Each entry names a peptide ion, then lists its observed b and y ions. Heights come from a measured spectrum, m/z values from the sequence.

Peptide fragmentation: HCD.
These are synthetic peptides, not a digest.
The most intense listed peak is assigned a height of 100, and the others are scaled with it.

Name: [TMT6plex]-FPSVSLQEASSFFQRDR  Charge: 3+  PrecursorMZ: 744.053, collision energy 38
175.119 89 y1
223.627 3 y3^2
287.656 2 y4^2
290.146 12 y2
361.191 4 y5^2
377.239 98 b1
434.725 5 y6^2
474.291 2 b2
478.241 7 y7^2
521.757 6 y8^2
557.275 48 y9^2
561.323 25 b3
574.306 3 y4
621.797 6 y10^2
660.392 38 b4
685.826 5 y11^2
721.374 3 y5
742.368 8 y12^2
747.424 62 b5
785.884 12 y13^2
835.418 5 y14^2
860.508 24 b6
878.934 8 y15^2
927.461 100 y16^2
955.474 3 y7
971.007 2 b15^2
988.567 10 b7
1028.521 25 b16^2
1042.506 3 y8
1113.544 4 y9
1117.609 6 b8
1188.646 1 b9
1242.586 2 y10
1370.645 1 y11

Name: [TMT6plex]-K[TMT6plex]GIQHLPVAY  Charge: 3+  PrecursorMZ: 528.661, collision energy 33
182.081 9 y1
253.118 6 y2
443.300 24 b4^2
449.239 9 y4
511.829 100 b5^2
568.371 68 b6^2
616.898 3 b7^2
666.432 5 b8^2
701.950 2 b9^2
885.592 2 b4

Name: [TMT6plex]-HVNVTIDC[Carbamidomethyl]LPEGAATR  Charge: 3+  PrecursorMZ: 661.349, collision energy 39
175.119 18 y1
233.652 2 b2^2
276.167 3 y2
290.674 76 b3^2
340.208 31 b4^2
347.204 5 y3
351.182 17 y7^2
367.229 34 b1
390.732 28 b5^2
418.241 3 y4
447.274 3 b6^2
466.298 24 b2
475.262 42 y5
504.787 12 b7^2
580.340 35 b3
604.305 19 y6
679.409 25 b4
701.358 100 y7
780.457 20 b5
814.442 8 y8
893.541 3 b6
974.472 8 y9
1008.568 10 b7
1089.499 9 y10
1168.598 3 b8
1202.583 3 y11

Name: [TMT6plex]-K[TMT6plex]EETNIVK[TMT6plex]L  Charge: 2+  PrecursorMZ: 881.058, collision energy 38
489.360 81 y2
530.806 38 b5^2
587.348 12 b6^2
587.428 44 b1
587.848 6 y8^2
588.428 50 y3
636.882 19 b7^2
701.512 12 y4
716.471 31 b2
815.511 100 b8^2
845.513 25 b3
916.603 19 y6
946.561 12 b4
1045.646 19 y7
1060.604 56 b5
1173.688 50 b6
1174.688 38 y8
1272.756 50 b7

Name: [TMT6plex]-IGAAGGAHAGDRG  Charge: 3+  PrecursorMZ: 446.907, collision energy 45
232.140 45 y2
306.646 14 y6^2
343.254 26 b1
347.167 7 y3
399.186 2 y9^2
400.276 46 b2
404.189 36 y4
471.313 78 b3
475.226 100 y5
542.350 26 b4
599.371 35 b5
612.285 15 y6
656.393 65 b6
683.322 2 y7
727.430 11 b7
740.343 3 y8
797.365 5 y9
868.402 2 y10
996.461 4 y12

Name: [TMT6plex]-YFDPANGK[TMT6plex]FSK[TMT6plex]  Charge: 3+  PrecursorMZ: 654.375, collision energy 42
376.276 18 y1
393.234 44 b1
463.308 20 y2
484.321 2 y4^2
512.831 24 y5^2
540.302 18 b2
569.853 7 y6^2
605.371 4 y7^2
610.376 20 y3
653.898 43 y8^2
655.329 100 b3
676.374 2 b8^2
711.411 3 y9^2
784.945 4 y10^2
823.419 3 b5
937.462 3 b6
1024.656 3 y5

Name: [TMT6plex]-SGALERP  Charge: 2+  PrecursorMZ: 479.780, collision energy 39
116.071 50 y1
272.172 43 y2
317.202 14 b1
374.224 13 b2
401.214 4 y3
422.248 71 b6^2
445.261 100 b3
514.298 4 y4
558.345 88 b4
585.336 5 y5
642.357 16 y6
687.387 63 b5

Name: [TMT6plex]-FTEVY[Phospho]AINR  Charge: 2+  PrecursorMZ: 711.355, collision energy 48
175.119 85 y1
289.162 33 y2
377.239 37 b1
402.246 10 y3
473.283 11 y4
478.286 22 b2
607.329 100 b3
706.397 70 b4
716.313 4 y5
815.381 5 y6
949.427 25 b5
1020.464 5 b6

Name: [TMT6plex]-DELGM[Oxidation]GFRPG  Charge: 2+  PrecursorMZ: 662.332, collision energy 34
173.092 100 y2
329.193 9 y3
345.197 80 b1
474.240 63 b2
476.262 8 y4
533.283 31 y5
576.289 48 b8^2
587.324 40 b3
624.816 3 b9^2
644.345 31 b4
737.340 5 y7
791.381 6 b5
848.402 6 b6
850.424 5 y8
979.467 5 y9
995.471 3 b7

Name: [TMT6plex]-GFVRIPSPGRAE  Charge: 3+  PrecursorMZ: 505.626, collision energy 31
148.060 11 y1
219.098 11 y2
345.218 100 b4^2
357.182 22 y7^2
401.760 22 b5^2
434.260 22 b2
493.803 44 b7^2
529.273 33 y5
533.328 11 b3
570.840 11 b9^2
713.358 56 y7
826.442 11 y8

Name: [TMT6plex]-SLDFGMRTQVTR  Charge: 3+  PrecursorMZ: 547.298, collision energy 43
175.119 60 y1
276.167 11 y2
317.202 23 b1
375.235 9 y3
430.286 18 b2
446.245 2 y7^2
474.756 4 y8^2
503.294 12 y4
518.776 7 b7^2
545.313 100 b3
548.290 60 y9^2
569.300 5 b8^2
604.341 25 y5
605.803 3 y10^2
633.329 13 b9^2
662.346 1 y11^2
682.863 1 b10^2
692.382 10 b4
733.387 4 b11^2
749.403 19 b5
880.444 3 b6

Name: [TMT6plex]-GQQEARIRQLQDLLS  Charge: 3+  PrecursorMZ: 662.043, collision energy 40
106.050 7 y1
219.134 29 y2
287.192 14 b1
415.250 43 b2
450.248 29 b6^2
506.790 7 b7^2
543.309 57 b3
584.841 29 b8^2
656.888 64 y11^2
672.351 100 b4
688.388 14 y6
705.412 21 b10^2
743.389 14 b5
769.442 14 b11^2
826.955 71 b12^2
883.497 7 b13^2

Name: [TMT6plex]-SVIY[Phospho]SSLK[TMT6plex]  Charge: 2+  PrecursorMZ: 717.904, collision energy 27
317.202 67 b1
376.276 83 y1
416.271 100 b2
489.360 17 y2
529.355 44 b3
576.392 16 y3
663.424 30 y4
772.384 20 b4
859.416 11 b5
906.453 36 y5
1019.538 64 y6
1059.532 17 b7
1118.606 34 y7